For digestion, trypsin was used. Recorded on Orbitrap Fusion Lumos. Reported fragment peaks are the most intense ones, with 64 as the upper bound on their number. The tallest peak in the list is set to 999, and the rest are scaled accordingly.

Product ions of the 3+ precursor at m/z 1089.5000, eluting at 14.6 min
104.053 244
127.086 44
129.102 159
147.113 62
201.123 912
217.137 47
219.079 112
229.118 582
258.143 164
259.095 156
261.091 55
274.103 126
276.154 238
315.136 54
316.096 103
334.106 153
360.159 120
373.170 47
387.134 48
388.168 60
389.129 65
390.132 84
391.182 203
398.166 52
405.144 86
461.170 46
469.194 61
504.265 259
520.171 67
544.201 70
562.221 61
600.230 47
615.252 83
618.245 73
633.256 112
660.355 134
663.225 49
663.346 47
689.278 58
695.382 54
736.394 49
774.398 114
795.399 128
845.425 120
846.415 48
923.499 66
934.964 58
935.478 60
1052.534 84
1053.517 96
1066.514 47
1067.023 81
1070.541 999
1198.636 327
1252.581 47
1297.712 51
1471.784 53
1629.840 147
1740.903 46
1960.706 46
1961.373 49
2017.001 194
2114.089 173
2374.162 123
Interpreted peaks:
  147.113 y1 +K
  276.154 y2 +E
  391.182 y3 +D
  504.265 y4 +L
  660.355 y6 +GV
  774.398 y7 +N
  845.425 y8 +A
  1070.541 y10 +PQ
  1198.636 y11 +K
  1297.712 y12 +V
  1471.784 y14 +SS
  736.394 y14^2+
  1629.840 y16 +GT
  2017.001 y19 +MQQ
  1066.514 y20^2+ +D
  2374.162 y22 +EI
  229.118 b2 +DL
  360.159 b3 +M
  562.221 b5 +SD
  633.256 b6 +A
  129.102 y1-18
  258.143 y2-18
  373.170 y3-18
  1052.534 y10-18
  1053.517 y10-17
  934.964 y18-17^2+
  544.201 b5-18
  615.252 b6-18
  201.123 a2
  219.079 internal MS
  261.091 internal ME
  274.103 internal SDA
  316.096 internal MSD-18
  334.106 internal MSD
  390.132 internal MEE
  405.144 internal MSDA
  461.170 internal AMEE
  104.053 Imm-M
  1067.023 y20^2+ isotope
Leading candidate: DLMSDAMEEIDMQQGTSSVKPQANGVLDEK
Est. probability: 99%
Next best: none in contention
Mods: none; Elemental formula: C133H220N36O53S3; Precursor error: -0.2 ppm; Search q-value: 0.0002; Order not fixed by the main ion series: D1-L2, S4-D5, M7-E8, E9-I10, M12-Q14, G15-T16, P21-Q22, G25-V26